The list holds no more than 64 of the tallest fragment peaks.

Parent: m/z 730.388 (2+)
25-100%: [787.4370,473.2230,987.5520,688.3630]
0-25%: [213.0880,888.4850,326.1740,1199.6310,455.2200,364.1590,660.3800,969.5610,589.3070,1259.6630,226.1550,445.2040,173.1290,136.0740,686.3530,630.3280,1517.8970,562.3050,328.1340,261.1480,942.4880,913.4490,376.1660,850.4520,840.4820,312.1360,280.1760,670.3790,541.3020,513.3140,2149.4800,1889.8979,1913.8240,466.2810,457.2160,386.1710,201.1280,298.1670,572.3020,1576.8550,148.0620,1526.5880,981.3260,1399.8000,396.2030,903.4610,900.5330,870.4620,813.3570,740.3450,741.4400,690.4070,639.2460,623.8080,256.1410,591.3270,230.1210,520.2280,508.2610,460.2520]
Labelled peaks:
148.0620 → y1
173.1290 → a2
261.1480 → y2
326.1740 → internal PDL
376.1660 → y3
455.2200 → y4-H2O
473.2230 → y4
572.3020 → y5
630.3280 → y11(2+)
688.3630 → internal PKSEFV
870.4620 → b8-H2O
888.4850 → b8
987.5520 → b9
1199.6310 → b11
1259.6630 → y11
Call: SLPKSEFVVPDLE
Estimated probability: 0.99
Modified residues: none
Calculated mass: 1458.7606 Da
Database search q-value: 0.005
Source protein: Ganglioside GM2 activator (GM2A, P17900)
Residues: 146-158
Protein's organism: Homo sapiens
Precursor neutral mass: 1458.761 Da

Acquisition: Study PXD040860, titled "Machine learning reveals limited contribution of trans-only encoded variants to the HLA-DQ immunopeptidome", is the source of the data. Sample species: Homo sapiens. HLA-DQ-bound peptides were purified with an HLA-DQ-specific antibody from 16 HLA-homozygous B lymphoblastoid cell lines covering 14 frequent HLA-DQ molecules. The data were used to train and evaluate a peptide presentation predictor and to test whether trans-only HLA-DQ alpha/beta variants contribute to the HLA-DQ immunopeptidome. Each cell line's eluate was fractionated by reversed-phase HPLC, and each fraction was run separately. Sample details: run type: fraction series; strain: IHW09093; material: HLA-homozygous B lymphoblastoid cells; medium: RPMI with 15% fetal bovine serum and sodium pyruvate; extract: HLA-DQ-bound peptides (SPVL3 antibody affinity eluate); fraction: RP-HPLC fraction 23. No protease was added before measurement. The instrument used was TripleTOF 5600.